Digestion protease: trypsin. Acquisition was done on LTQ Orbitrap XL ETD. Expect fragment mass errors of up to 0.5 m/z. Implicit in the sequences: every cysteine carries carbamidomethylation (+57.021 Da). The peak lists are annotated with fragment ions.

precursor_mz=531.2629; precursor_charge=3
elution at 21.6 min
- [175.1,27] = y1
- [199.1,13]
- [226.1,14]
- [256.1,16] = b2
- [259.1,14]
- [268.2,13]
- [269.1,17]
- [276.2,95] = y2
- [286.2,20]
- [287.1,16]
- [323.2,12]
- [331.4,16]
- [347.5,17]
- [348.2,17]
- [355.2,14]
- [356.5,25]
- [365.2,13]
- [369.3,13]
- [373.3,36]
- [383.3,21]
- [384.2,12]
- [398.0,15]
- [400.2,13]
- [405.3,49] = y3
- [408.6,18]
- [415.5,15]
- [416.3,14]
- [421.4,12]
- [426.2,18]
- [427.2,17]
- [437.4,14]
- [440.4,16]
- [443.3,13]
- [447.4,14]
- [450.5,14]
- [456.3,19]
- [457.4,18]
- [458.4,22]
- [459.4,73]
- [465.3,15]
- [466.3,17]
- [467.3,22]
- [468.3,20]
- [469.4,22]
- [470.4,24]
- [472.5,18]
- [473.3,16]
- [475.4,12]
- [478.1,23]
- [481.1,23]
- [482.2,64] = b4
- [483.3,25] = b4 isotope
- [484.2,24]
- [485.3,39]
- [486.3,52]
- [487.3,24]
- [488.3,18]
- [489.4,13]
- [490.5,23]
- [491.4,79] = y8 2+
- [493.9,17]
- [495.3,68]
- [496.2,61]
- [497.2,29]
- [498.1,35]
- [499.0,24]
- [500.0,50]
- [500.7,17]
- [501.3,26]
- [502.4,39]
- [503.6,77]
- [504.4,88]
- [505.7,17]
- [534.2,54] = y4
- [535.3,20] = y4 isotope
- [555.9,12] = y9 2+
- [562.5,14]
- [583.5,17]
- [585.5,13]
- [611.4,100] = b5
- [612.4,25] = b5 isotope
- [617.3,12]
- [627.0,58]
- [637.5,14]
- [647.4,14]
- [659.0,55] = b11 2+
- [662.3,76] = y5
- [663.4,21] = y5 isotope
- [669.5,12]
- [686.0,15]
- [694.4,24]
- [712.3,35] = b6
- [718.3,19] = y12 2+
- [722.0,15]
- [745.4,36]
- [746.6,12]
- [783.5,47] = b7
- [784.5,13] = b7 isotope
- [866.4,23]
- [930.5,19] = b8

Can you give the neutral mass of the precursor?
Applying (m/z − 1.00728) × 3 yields 1590.767 Da.

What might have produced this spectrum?
RVPEETAM(+15.99)KEETR
Probability correct: 99%
Runners-up: n/a

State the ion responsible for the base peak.
It is b5 at m/z 611.4: the first 5 residues (RVPEE), charge 1+.

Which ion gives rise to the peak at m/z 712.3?
For m/z 712.3, the assignment is b6: the first 6 residues (RVPEET), charge 1+.

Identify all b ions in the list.
b2, b4, b5, b6, b7, b8 and b11.